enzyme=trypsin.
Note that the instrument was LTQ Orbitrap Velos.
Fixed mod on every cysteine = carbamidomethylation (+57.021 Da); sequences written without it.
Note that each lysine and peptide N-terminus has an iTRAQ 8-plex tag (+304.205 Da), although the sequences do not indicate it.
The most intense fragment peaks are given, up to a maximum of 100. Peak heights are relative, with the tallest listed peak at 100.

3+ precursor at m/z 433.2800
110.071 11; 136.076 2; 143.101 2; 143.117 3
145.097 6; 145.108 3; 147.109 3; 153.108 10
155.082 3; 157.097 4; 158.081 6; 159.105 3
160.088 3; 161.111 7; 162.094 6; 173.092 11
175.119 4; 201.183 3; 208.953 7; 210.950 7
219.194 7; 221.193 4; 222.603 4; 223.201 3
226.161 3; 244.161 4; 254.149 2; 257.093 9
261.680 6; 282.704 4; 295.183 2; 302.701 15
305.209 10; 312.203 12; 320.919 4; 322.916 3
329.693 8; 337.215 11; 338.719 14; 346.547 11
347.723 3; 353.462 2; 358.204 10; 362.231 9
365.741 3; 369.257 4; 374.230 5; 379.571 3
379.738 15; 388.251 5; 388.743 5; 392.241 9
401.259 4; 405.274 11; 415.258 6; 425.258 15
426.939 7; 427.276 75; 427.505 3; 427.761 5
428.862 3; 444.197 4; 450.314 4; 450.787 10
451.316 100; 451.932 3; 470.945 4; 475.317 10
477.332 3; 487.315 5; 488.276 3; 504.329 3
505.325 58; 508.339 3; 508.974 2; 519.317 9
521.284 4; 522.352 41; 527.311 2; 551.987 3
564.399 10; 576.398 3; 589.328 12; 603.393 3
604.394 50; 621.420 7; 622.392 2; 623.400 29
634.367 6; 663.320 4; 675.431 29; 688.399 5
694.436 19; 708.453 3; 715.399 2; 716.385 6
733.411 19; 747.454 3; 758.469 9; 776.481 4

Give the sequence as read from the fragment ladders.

For the precursor at m/z 433.2800 in charge state 3+, the neutral mass is 1296.818 Da.

The y ladder begins at 19.018 (water plus a proton) and is read from the C-terminus:
y1 451.316: +432.298 = K(+304.21)
y2 522.352: +71.036 = A
y3 623.400: +101.048 = T
y4 694.436: +71.036 = A
End of the y ladder to MH+: 603.39 = unidentified residues

b series | from N-terminus | start H+ (1.007):
b1 392.241: +391.234 = S with the terminal +304.21
b2 505.325: +113.084 = L/I
b3 604.394: +99.069 = V
b4 675.431: +71.037 = A
b5 776.481: +101.050 = T
(MH+ - H2O) less the final b ion: 503.33 = a gap that could be A + K(+304.21)

We match the spectrum to SLVATAK, calculated mass 1296.823 Da. The steps do not tell L from I, so the letters chosen there are not shown by the ladders.

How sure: firm
Interpreted peaks: {"y1": 451.32, "precursor-H2O+++": 427.28, "b2": 505.33, "b3": 604.39, "y2": 522.35, "y3": 623.40, "b4": 675.43, "y4": 694.44, "y4-H2O++": 338.72, "y3++": 312.20, "AT internal": 173.09, "tag ion": 305.21, "b1": 392.24, "b5-H2O": 758.47, "AT-CO internal": 145.10, "y2++": 261.68, "y5-NH3++": 388.74, "b2-H2O": 487.32, "y5-H2O++": 388.25, "b5": 776.48, "y4++": 347.72, "AT-H2O internal": 155.08, "y1++": 226.16, "a2": 477.33, "a3": 576.40}